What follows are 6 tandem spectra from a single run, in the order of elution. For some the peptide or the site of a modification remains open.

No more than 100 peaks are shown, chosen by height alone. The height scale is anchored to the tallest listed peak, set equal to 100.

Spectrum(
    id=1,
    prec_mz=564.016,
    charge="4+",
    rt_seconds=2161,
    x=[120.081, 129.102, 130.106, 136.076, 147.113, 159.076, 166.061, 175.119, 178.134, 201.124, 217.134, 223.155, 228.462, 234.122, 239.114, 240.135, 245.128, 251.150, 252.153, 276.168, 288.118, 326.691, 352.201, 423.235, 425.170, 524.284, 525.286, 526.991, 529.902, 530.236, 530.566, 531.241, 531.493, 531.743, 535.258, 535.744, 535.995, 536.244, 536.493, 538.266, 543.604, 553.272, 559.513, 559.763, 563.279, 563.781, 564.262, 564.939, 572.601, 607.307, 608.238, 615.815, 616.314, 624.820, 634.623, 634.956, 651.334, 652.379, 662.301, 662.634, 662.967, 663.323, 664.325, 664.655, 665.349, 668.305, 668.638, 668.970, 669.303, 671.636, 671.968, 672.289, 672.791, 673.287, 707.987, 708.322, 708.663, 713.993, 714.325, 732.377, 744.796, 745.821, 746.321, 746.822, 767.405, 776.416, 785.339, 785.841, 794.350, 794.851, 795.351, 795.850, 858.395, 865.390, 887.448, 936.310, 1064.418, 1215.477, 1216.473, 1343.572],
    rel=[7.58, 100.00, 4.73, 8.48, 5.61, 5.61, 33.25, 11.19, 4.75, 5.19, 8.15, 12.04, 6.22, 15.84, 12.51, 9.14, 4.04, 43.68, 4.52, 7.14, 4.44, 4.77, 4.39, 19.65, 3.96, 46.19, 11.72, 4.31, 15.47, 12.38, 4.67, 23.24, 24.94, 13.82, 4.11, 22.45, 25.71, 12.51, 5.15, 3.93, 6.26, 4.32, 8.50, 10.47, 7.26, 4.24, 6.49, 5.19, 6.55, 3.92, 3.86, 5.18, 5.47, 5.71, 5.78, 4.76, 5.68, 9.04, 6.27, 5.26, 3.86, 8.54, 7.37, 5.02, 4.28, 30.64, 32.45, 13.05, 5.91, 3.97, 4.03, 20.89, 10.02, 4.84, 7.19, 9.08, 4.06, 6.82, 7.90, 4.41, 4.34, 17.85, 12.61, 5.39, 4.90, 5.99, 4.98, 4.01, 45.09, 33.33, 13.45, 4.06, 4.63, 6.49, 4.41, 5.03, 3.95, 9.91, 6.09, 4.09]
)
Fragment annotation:
175.119 y1 +R
745.821 y13²⁺
794.350 y14²⁺ +P
529.902 y14³⁺
858.395 y15²⁺ +K
572.601 y15³⁺
634.623 y17³⁺ +GE
668.305 y18³⁺ +T
713.993 y19³⁺ +H
535.744 y19⁴⁺
251.150 b2 +IH
352.201 b3 +T
538.266 b5 +GE
785.339 y14-H2O²⁺
223.155 a2
559.513 parent-H2O⁴⁺
559.763 parent-NH3⁴⁺
288.118 internal TGE
120.081 immonium F
136.076 immonium Y
252.153 b2 M+1
530.236 y14³⁺ M+1
530.566 y14³⁺ M+2
535.995 y19⁴⁺ M+1
536.244 y19⁴⁺ M+2
536.493 y19⁴⁺ M+3
634.956 y17³⁺ M+1
668.638 y18³⁺ M+1
668.970 y18³⁺ M+2
669.303 y18³⁺ M+3
714.325 y19³⁺ M+1
746.321 y13²⁺ M+1
746.822 y13²⁺ M+2
785.841 y14-H2O²⁺ M+1
794.851 y14²⁺ M+1
795.351 y14²⁺ M+2
795.850 y14²⁺ M+3
Top candidate: IHTGEKPYACTACCKTFSHR
Est. probability: 90%
Mods: none
Calculated mass: 2252.0289 Da
Protein's organism: Homo sapiens
Precursor neutral mass: 2252.035 Da

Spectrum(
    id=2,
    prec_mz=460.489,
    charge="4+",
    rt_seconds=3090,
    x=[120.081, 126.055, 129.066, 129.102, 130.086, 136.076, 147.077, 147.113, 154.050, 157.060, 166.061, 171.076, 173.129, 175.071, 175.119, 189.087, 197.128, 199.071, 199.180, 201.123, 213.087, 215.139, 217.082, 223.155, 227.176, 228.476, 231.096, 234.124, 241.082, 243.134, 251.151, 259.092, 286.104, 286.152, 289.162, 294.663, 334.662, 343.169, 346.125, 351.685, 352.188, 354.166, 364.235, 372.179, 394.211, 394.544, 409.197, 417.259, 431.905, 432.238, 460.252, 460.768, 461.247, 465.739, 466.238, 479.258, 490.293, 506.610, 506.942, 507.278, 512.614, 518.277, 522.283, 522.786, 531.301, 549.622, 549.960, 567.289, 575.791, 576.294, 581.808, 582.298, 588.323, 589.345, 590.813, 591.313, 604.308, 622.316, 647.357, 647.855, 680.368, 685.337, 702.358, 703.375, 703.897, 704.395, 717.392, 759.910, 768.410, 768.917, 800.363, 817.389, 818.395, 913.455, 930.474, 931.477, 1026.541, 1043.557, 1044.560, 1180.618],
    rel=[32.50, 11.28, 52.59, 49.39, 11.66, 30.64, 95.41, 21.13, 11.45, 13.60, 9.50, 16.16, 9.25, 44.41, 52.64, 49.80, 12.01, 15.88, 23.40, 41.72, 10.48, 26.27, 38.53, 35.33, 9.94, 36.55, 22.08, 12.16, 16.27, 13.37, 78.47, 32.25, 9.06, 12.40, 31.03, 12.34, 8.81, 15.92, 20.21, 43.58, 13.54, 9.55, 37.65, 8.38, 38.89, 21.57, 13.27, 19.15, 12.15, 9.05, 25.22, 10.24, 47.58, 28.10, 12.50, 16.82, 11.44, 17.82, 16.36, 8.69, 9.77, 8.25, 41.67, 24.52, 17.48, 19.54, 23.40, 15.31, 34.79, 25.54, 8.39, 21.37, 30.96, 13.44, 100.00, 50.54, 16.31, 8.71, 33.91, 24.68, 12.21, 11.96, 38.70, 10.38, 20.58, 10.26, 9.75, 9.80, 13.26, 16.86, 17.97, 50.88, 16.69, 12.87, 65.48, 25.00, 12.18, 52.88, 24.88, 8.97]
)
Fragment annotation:
175.119 y1 +R
289.162 y2 +N
417.259 y3 +K
531.301 y4 +N
588.323 y5 +G
294.663 y5²⁺
702.358 y6 +N
351.685 y6²⁺
817.389 y7 +D
409.197 y7²⁺
930.474 y8 +L
465.739 y8²⁺
1043.557 y9 +L
522.283 y9²⁺
1180.618 y10 +H
590.813 y10²⁺
394.211 y10³⁺
647.357 y11²⁺ +L
431.905 y11³⁺
703.897 y12²⁺ +I
768.410 y13²⁺ +E
512.614 y13³⁺
175.071 b2 +SS
286.152 y5-NH3²⁺
685.337 y6-NH3
343.169 y6-NH3²⁺
800.363 y7-NH3
913.455 y8-NH3
1026.541 y9-NH3
581.808 y10-H2O²⁺
582.298 y10-NH3²⁺
759.910 y13-NH3²⁺
157.060 b2-H2O
286.104 b3-H2O
147.077 a2
189.087 internal SE-CO
199.071 internal SE-H2O
199.180 internal IL-CO
215.139 internal EI-CO
217.082 internal SE
223.155 internal LH-CO
227.176 internal IL
231.096 internal EE-CO
241.082 internal EE-H2O
243.134 internal EI
251.151 internal LH
259.092 internal EE
346.125 internal SEE
354.166 internal EEI-H2O
364.235 internal ILH
372.179 internal EEI
479.258 internal HLLD
352.188 y6²⁺ M+1
394.544 y10³⁺ M+1
432.238 y11³⁺ M+1
466.238 y8²⁺ M+1
522.786 y9²⁺ M+1
591.313 y10²⁺ M+1
647.855 y11²⁺ M+1
704.395 y12²⁺ M+1
768.917 y13²⁺ M+1
818.395 y7 M+1
931.477 y8 M+1
1044.560 y9 M+1
Top candidate: SSEEILHLLDNGNKNR
Est. probability: 99%
Mods: none
Calculated mass: 1837.9282 Da
Protein's organism: Homo sapiens
Precursor neutral mass: 1837.927 Da

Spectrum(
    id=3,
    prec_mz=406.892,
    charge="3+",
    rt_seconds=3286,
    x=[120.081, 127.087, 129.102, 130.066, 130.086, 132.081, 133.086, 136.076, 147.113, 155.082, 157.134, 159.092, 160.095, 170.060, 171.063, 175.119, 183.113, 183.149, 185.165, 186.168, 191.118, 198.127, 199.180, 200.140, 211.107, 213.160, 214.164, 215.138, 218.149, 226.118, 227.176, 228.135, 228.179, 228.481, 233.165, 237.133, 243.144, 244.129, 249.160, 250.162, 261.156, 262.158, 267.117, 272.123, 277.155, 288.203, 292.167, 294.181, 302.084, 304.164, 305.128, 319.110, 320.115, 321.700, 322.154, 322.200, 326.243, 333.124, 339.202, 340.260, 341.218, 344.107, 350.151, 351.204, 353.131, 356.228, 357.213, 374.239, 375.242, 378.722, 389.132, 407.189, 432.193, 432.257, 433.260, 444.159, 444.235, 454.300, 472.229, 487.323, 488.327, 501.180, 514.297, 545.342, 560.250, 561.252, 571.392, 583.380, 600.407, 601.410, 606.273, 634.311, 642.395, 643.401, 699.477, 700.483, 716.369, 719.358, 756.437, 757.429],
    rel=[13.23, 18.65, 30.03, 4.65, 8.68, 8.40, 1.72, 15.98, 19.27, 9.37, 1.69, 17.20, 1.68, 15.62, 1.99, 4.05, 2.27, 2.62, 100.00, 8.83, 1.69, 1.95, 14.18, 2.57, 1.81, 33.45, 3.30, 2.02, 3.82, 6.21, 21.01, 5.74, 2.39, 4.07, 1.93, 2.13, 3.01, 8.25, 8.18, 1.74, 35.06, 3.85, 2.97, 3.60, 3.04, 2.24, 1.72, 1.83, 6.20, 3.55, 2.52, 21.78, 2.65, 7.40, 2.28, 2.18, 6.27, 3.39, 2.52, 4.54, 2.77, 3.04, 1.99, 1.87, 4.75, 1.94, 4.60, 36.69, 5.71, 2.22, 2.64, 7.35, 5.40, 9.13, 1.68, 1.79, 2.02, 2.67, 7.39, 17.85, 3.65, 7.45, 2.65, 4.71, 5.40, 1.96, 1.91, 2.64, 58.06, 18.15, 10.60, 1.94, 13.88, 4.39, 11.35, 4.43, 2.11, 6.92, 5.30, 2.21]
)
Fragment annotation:
147.113 y1 +K
432.257 y3 +ER
545.342 y4 +L
642.395 y5 +P
321.700 y5²⁺
756.437 y6 +N
378.722 y6²⁺
350.151 b2 +WY
129.102 y1-H2O
130.086 y1-NH3
560.250 b4-NH3
322.154 a2
136.076 immonium Y
159.092 immonium W
160.095 immonium W M+1
322.200 y5²⁺ M+1
433.260 y3 M+1
561.252 b4-NH3 M+1
643.401 y5 M+1
Top candidate: WYLNPLERK
Est. probability: 90%
Mods: none
Calculated mass: 1217.6557 Da
Protein's organism: Homo sapiens
Precursor neutral mass: 1217.654 Da

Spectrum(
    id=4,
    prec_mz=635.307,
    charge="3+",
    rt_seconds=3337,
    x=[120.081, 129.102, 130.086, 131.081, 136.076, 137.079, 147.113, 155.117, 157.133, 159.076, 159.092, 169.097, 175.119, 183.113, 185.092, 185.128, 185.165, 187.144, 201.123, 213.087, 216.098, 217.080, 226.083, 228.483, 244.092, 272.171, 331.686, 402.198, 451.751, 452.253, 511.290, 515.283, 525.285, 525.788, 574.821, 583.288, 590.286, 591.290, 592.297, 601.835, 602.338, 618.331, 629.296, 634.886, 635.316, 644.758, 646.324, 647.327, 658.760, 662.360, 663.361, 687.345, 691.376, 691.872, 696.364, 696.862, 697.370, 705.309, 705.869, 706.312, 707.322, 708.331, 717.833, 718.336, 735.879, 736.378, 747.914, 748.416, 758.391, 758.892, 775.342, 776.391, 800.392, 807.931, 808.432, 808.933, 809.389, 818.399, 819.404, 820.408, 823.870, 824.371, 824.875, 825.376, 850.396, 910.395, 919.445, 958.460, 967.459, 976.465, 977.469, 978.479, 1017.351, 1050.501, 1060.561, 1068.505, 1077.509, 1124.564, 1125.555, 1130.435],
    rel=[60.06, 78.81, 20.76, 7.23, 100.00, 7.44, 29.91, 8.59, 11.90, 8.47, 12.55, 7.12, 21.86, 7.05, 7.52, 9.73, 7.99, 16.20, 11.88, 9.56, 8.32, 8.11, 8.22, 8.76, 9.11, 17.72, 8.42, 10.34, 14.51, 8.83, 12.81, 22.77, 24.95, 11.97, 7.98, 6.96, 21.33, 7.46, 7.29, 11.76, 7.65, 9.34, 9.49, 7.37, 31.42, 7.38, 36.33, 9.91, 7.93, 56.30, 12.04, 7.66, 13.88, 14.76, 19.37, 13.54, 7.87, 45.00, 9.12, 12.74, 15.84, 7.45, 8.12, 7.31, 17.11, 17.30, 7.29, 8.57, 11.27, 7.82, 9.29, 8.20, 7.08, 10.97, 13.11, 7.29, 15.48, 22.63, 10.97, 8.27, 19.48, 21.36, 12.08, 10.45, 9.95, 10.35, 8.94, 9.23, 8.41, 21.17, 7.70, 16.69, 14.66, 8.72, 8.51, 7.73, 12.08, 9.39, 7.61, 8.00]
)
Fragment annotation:
147.113 y1 +K
707.322 y5
978.479 y8 +GTL
809.389 y13²⁺
402.198 b4
515.283 b5 +I
129.102 y1-H2O
130.086 y1-NH3
169.097 b2-NH3
919.445 b9-CH4SO
590.286 b11-H2O²⁺
629.296 parent-H2O³⁺
136.076 immonium Y
159.092 immonium W
137.079 immonium Y M+1
708.331 y5 M+1
Top candidate: KGTDIM[Oxidation]YTGTLDCWRK
Est. probability: 80%
Next best: KGTDIMYTGTLDCW[Oxidation]RK - 20%
Too few site-determining ions to place the modification firmly.
Protein's organism: Homo sapiens
Precursor neutral mass: 1902.899 Da

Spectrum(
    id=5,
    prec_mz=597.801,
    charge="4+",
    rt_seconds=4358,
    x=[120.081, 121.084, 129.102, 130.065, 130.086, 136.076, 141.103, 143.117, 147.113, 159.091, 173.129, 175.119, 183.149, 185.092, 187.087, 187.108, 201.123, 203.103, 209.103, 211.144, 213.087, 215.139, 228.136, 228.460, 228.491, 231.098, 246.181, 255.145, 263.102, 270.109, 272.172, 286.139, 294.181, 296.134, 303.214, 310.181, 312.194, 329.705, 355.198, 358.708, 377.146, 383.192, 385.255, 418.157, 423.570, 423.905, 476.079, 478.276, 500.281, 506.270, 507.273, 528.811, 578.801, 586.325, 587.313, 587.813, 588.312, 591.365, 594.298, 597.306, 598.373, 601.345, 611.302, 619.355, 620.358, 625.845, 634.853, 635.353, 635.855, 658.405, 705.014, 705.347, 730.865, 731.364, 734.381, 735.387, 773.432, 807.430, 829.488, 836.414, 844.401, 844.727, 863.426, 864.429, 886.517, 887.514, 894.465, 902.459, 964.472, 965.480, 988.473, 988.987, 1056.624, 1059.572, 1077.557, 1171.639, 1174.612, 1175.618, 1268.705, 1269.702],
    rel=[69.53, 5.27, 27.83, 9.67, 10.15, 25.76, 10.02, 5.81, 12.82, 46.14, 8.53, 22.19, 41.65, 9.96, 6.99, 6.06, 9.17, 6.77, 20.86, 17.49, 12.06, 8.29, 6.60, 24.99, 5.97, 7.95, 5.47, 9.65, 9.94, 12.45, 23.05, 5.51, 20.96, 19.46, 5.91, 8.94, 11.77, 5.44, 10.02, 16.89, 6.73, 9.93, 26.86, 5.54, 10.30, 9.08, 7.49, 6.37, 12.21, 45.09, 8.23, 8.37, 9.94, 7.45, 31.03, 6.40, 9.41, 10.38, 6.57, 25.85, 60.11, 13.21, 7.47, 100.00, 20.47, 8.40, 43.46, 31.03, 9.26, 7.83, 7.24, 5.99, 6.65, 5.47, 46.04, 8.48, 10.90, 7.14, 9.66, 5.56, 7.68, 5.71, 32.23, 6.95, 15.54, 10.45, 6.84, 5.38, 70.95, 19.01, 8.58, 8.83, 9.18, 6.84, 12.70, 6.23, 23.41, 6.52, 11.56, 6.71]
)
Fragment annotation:
147.113 y1 +K
246.181 y2 +V
658.405 y5 +FHK
329.705 y5²⁺
773.432 y6 +D
886.517 y7 +L
1056.624 y9 +GI
528.811 y9²⁺
1171.639 y10 +D
586.325 y10²⁺
1268.705 y11 +P
634.853 y11²⁺
423.570 y11³⁺
418.157 b5
129.102 y1-H2O
130.086 y1-NH3
625.845 y11-H2O²⁺
120.081 immonium F
121.084 immonium F M+1
423.905 y11³⁺ M+1
635.353 y11²⁺ M+1
635.855 y11²⁺ M+2
887.514 y7 M+1
1269.702 y11 M+1
Top candidate: GGSDTNLNFDVPDGILDFHKVK
Est. probability: 99%
Mods: none
Calculated mass: 2387.1757 Da
Protein's organism: Homo sapiens
Precursor neutral mass: 2387.175 Da
Probably mixed in: HASPILPITEFSDIPR, charge 3, m/z 598.32; its peaks: y1 175.119, b2 209.103, y2 272.172, b3 296.134, y3 385.255, y4 500.281, b5 506.270, y5 587.313, b6 619.355, y6 734.381, y7 863.426, y8 964.472, y9 1077.557, y10 1174.612

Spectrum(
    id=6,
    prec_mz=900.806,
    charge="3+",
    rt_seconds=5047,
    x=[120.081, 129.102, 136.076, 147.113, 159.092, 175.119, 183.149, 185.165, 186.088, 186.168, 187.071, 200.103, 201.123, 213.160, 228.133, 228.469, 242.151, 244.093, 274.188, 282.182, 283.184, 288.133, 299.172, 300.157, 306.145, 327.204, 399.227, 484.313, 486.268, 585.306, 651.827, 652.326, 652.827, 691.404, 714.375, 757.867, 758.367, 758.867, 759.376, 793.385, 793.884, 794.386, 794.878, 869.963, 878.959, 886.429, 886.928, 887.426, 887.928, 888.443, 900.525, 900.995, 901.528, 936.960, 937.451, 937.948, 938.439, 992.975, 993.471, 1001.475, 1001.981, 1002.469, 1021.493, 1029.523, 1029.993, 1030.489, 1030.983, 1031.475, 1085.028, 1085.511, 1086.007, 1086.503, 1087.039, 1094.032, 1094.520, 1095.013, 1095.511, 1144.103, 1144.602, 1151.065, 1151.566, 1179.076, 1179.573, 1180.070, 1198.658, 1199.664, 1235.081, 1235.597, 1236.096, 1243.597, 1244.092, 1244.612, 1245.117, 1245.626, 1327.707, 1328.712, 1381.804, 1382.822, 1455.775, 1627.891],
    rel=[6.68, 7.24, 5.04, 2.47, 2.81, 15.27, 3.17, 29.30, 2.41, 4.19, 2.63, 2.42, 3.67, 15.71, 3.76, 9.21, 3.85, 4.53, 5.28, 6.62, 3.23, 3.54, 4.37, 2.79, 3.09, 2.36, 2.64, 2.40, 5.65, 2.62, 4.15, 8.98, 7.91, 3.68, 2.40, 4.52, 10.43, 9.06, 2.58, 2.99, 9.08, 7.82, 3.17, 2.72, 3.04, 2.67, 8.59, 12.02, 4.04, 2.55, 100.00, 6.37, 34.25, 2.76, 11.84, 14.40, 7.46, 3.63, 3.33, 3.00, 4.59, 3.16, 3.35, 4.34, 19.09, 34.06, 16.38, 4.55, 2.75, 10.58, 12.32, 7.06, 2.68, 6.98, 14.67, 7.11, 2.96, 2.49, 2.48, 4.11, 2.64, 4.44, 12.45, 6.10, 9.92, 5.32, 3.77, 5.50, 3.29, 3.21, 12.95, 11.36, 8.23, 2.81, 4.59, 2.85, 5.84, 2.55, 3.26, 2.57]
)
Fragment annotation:
175.119 y1 +R
1198.658 y9
1327.707 y10 +E
1455.775 y11 +K
1627.891 y13 +TA
1144.103 y19²⁺
1244.612 y21²⁺ +NS
213.160 b2 +IV
327.204 b3 +N
1094.032 b19²⁺
869.963 y14-NH3²⁺
1179.076 y20-NH3²⁺
1085.028 b19-H2O²⁺
1085.511 b19-NH3²⁺
185.165 a2
120.081 immonium F
136.076 immonium Y
186.168 a2 M+1
1086.007 b19-NH3²⁺ M+1
1086.503 b19-NH3²⁺ M+2
1144.602 y19²⁺ M+1
1199.664 y9 M+1
1245.117 y21²⁺ M+1
1245.626 y21²⁺ M+2
1328.712 y10 M+1
Top candidate: IVNSSMELAQTAKEPYNYFLLLR
Est. probability: 99%
Mods: none
Calculated mass: 2699.3993 Da
Protein's organism: Homo sapiens
Precursor neutral mass: 2699.396 Da

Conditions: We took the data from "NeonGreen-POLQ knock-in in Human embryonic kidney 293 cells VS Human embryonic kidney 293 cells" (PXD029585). Biological source: Homo sapiens. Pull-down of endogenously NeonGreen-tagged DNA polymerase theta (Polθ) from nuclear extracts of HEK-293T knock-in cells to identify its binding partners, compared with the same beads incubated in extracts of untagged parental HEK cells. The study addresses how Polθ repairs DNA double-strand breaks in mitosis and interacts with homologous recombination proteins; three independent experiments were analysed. Nuclear extracts (5 mg) immunoprecipitated with mNeonGreen-Trap magnetic agarose beads, on-bead trypsin/LysC digestion, C18 StageTip desalting; label-free nanoLC-MS/MS on Orbitrap Exploris 480. The sample: strain: HEK-293T; material: nuclear extract; extract: mNeonGreen-Trap immunoprecipitation. Digested with trypsin. Which instrument and fragmentation? Orbitrap Exploris 480 and HCD.